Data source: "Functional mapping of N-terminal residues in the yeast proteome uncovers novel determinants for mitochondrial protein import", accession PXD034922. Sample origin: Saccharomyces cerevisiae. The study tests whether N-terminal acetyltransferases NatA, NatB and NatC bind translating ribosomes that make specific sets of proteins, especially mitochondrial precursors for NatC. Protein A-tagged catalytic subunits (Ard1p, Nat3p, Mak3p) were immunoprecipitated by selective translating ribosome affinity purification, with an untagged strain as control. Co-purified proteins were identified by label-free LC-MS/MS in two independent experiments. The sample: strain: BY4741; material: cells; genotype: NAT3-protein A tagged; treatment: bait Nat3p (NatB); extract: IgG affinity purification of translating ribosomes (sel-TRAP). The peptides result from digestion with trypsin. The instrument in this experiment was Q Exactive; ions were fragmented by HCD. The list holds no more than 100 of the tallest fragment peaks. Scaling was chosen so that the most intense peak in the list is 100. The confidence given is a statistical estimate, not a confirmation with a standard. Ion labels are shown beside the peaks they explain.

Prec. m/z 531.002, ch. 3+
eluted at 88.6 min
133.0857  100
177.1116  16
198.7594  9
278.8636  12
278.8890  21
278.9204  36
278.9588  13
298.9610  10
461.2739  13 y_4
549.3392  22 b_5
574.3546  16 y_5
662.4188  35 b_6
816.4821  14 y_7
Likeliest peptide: IPPLQLIEIISNLK [90%]
Mods: none
Formula: C75H131N17O20
Share of listed intensity explained: 31%
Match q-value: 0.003
Source protein: Protein PTI1 (PTI1, P39927)
Taxon: Saccharomyces cerevisiae
Observed mass: 1589.984 Da